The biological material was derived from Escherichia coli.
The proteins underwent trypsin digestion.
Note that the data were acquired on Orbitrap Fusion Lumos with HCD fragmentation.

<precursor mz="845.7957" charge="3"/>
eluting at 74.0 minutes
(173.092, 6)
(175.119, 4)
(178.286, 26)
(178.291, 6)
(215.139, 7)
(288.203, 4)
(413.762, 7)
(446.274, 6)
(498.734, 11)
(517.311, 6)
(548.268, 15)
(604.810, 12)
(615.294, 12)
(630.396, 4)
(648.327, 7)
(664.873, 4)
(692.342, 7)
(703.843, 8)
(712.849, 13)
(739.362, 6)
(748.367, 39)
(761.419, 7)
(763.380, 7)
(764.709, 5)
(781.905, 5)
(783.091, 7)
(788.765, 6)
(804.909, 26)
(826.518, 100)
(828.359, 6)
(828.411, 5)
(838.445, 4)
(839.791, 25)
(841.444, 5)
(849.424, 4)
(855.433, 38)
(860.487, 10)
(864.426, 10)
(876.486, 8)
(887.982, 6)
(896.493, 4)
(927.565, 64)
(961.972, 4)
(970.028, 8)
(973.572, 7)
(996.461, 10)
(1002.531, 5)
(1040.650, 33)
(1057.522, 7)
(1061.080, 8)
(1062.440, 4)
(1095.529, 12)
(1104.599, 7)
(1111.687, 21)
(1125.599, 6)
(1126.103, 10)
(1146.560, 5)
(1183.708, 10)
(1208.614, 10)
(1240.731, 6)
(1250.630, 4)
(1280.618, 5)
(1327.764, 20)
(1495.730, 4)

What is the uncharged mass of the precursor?
(m/z − 1.00728) × 3 = 2534.365 Da.

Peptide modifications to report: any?
Yes. Modification entry: oxidation on M10.

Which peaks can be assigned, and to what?
826.518: y(8) | 927.565: y(9) | 748.367: b(15)++ | 855.433: b(17)++ | 1040.650: y(10) | 804.909: b(16)++ | 839.791: prec-H2O+++ | 1111.687: y(11) | 1327.764: y(13) | 548.268: b(11)++ | 712.849: b(14)++ | 1095.529: b(11) | 604.810: b(12)++ | 498.734: b(10)++ | 996.461: b(10) | 1208.614: b(12) | 703.843: b(14)-H2O++ | 648.327: b(13)++ | 215.139: int. LT | 413.762: y(8)++ | 446.274: y(4) | 739.362: b(15)-H2O++ | 1240.731: y(12) | 517.311: y(5) | 849.424: b(9) | 288.203: y(2) | 175.119: y(1) | 630.396: y(6) | 1495.730: b(15)

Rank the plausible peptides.
ALHQAAAGEM(ox)VLSEALTPVLAASLR - very high, 99%

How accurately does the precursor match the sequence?
With a calculated m/z of 845.7915, the error comes to +5.0 ppm.

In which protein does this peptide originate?
Nitrate/nitrite response regulator protein NarL (narL, P0AF30), residues 119 to 143.